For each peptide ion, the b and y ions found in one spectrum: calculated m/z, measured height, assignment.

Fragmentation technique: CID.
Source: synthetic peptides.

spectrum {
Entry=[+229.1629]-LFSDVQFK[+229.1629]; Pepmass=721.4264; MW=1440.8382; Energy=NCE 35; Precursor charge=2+
#m/z  norm. int.  label
343.2543  27.0  b1
375.7392  1.0  y4 2+
376.2757  17.0  y1
490.3227  19.0  b2
523.3442  27.0  y2
577.3547  9.0  b3
651.4027  21.0  y3
692.3817  100.0  b4
750.4711  75.0  y4
791.4501  17.0  b5
865.4981  13.0  y5
919.5087  22.0  b6
952.5301  28.0  y6
1066.5770  11.0  b7
1099.5985  45.0  y7
}

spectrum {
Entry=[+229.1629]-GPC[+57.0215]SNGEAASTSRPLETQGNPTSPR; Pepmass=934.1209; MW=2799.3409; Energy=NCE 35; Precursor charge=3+
#m/z  norm. int.  label
272.1717  3.6  y2
287.1917  10.7  b1
359.2037  1.8  y3
460.2514  3.6  y4
544.2751  12.5  b3
557.3042  25.0  y5
631.3071  7.1  b4
648.8307  7.1  y12 2+
671.3471  5.4  y6
726.8813  7.1  y13 2+
728.3686  17.9  y7
745.3500  19.6  b5
752.8542  50.0  b13 2+
770.3973  14.3  y14 2+
801.3806  7.1  b14 2+
802.3715  17.9  b6
820.9212  12.5  y15 2+
856.4272  14.3  y8
857.9226  16.1  b15 2+
864.4372  10.7  y16 2+
899.9557  10.7  y17 2+
922.4439  35.7  b16 2+
957.4749  57.1  y9
972.9678  5.4  b17 2+
999.9956  7.1  y19 2+
1002.4512  17.9  b8
1028.5063  21.4  y20 2+
1036.9971  21.4  b18 2+
1065.5078  8.9  b19 2+
1073.4883  26.8  b9
1085.5278  10.7  y21 2+
1086.5175  17.9  y10
1122.5293  58.9  b20 2+
1129.0438  23.2  y22 2+
1160.5204  12.5  b10
1171.0557  3.6  b21 2+
1199.6014  19.6  y11
1209.0591  10.7  y23 2+
1221.5795  28.6  b22 2+
1257.5856  44.7  y24 2+
1261.5680  5.4  b11
1265.0955  12.5  b23 2+
1296.6543  100.0  y12
1313.6218  39.3  b24 2+
1348.6001  5.4  b12
1504.7012  3.6  b13
}

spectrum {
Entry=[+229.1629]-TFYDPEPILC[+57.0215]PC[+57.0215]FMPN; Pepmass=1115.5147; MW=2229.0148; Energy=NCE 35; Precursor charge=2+
#m/z  norm. int.  label
361.1540  5.0  y3
478.2863  2.0  b2
508.2224  4.0  y4
641.3496  5.0  b3
668.2531  2.0  y5
756.3766  17.0  b4
765.3058  72.0  y6
925.3365  73.0  y7
982.4719  39.0  b6
1038.4205  37.0  y8
1079.5247  2.0  b7
1192.6088  51.0  b8
1248.5574  25.0  y10
1305.6929  100.0  b9
1465.7235  93.0  b10
1474.6527  6.0  y12
1589.6797  5.0  y13
1722.8069  3.0  b12
1869.8752  11.0  b13
}

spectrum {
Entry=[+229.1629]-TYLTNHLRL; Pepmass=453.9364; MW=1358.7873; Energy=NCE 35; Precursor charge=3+
#m/z  norm. int.  label
269.6766  68.4  y4 2+
288.2030  31.6  y2
326.6981  36.8  y5 2+
331.2179  15.8  b1
377.2219  21.1  y6 2+
401.2871  100.0  y3
433.7640  36.8  y7 2+
480.2610  21.1  b6 2+
494.2812  84.2  b2
536.8030  15.8  b7 2+
538.3460  79.0  y4
607.3653  94.7  b3
614.8536  5.3  b8 2+
652.3889  57.9  y5
708.4130  31.6  b4
753.4366  21.1  y6
822.4559  36.8  b5
}

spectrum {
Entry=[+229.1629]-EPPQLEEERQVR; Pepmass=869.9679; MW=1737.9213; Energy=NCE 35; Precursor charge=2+
#m/z  norm. int.  label
359.2128  8.0  b1
402.2459  2.0  y3
558.3470  4.0  y4
593.8124  1.0  y9 2+
642.3387  3.0  y10 2+
669.3486  2.0  b9 2+
681.3769  3.0  b4
687.3896  4.0  y5
690.8651  100.0  y11 2+
782.9120  2.0  b11 2+
794.4610  1.0  b5
816.4323  3.0  y6
923.5035  3.0  b6
1052.5461  4.0  b7
1181.5887  4.0  b8
1380.7230  5.0  y11
1564.8169  2.0  b11
}